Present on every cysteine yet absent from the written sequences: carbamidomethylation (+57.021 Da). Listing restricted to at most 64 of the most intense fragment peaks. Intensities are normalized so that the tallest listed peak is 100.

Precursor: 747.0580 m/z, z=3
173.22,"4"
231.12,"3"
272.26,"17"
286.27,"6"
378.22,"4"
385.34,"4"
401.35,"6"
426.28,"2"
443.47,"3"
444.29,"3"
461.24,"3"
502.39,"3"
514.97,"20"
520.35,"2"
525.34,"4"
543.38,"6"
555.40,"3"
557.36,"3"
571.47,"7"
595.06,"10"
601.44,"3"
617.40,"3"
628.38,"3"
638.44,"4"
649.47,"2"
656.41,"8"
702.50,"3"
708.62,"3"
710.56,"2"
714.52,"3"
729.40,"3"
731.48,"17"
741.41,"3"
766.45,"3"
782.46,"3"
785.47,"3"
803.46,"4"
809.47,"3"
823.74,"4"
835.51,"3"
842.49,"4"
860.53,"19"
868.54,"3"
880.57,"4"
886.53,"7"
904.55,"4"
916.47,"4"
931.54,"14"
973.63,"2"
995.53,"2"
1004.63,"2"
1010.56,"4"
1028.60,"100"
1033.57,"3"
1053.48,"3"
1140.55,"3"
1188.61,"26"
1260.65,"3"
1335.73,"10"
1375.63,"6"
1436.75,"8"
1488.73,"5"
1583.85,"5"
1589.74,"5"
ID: TAIVTGIFTFCPAECGILLR, secure, 99%
Theoretical neutral mass: 2238.1541 Da; Explained intensity: 74%; Bond coverage: 14 of 19; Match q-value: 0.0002
Labelled peaks:
y3+: 401.35
y5+: 571.47
y6+: 731.48
y7+: 860.53
y8+: 931.54
y9+: 1028.60
y9++: 514.97
y10+: 1188.61
y10++: 595.06
y11+: 1335.73
y12+: 1436.75
y13+: 1583.85
b2+: 173.22
b3+: 286.27
b4+: 385.34
b6+: 543.38
b6++: 272.26
b7+: 656.41
b8+: 803.46
b9+: 904.55
y6-NH3+: 714.52
y7-H2O+: 842.49
y9-H2O+: 1010.56
y15-H2O++: 868.54
b6-H2O+: 525.34
b7-H2O+: 638.44
b8-H2O+: 785.47
b9-H2O+: 886.53

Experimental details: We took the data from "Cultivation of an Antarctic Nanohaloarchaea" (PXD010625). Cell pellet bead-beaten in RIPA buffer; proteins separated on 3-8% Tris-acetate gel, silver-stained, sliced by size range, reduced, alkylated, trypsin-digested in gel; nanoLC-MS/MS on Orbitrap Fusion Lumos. Conditions of this sample: run type: fraction series; organism: Candidatus Nanohaloarchaeum antarcticus with Halorubrum lacusprofundi (enrichment co-culture); material: cells (whole cell protein extract); extract: SDS-PAGE gel slice, in-gel trypsin digest; fraction: gel slice below 52 kDa. The digest was prepared with trypsin. Acquired on Orbitrap Fusion Lumos. Fragment m/z values are accurate only to about 0.5.